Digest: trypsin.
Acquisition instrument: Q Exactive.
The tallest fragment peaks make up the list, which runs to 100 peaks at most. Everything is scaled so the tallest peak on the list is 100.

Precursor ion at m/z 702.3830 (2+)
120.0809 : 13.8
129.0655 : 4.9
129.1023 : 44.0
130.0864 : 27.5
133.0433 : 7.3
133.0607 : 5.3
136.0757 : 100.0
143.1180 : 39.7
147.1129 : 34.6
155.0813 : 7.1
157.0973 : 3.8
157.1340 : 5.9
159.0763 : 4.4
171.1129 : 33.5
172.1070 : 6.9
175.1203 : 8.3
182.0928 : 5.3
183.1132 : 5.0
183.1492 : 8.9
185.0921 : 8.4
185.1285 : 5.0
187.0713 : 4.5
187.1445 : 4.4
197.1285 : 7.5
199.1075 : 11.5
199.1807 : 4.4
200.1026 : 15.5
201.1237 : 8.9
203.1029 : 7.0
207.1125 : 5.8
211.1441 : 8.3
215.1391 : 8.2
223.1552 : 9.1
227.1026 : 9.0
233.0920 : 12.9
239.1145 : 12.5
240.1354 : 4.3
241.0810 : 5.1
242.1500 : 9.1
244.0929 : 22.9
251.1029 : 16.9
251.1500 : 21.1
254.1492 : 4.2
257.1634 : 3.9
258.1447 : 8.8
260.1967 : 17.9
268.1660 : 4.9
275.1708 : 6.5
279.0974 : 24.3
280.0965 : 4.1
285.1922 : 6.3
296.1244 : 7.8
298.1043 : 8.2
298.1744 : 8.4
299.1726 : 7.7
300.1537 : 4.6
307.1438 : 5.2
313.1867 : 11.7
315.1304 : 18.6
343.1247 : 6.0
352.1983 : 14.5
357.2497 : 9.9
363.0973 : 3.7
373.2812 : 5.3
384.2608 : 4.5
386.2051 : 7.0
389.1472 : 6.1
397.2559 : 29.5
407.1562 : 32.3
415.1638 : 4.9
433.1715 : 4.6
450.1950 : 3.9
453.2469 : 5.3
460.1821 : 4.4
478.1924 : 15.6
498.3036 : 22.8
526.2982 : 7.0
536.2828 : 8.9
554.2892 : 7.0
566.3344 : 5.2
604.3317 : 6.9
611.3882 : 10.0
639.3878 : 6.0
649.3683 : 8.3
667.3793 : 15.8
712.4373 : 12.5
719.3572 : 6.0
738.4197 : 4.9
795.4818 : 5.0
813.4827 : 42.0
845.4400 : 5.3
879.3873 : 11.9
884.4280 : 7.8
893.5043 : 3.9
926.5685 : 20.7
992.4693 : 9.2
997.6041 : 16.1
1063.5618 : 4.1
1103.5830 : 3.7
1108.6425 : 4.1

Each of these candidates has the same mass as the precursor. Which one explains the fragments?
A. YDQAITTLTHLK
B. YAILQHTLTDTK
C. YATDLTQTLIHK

Select A (YDQAITTLTHLK). How many b and y ions does each candidate match? 12 for A, 1 for B and 3 for C.

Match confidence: 99%
Fragment ions: y1 147.11, y2 260.20, y3 397.26, y4 498.30, y5 611.39, y6 712.44, y7 813.48, y8 926.57, y9 997.60, b2 279.10, b3 407.16, b4 478.19, y1-H2O 129.10, y1-NH3 130.09, y10-NH3 1108.64, b3-H2O 389.15, b4-H2O 460.18, a2 251.10, a4 450.20, int(QAI) 313.19, int(DQA) 315.13, int(LTH) 352.20, int(TLTH) 453.25, imm Y 136.08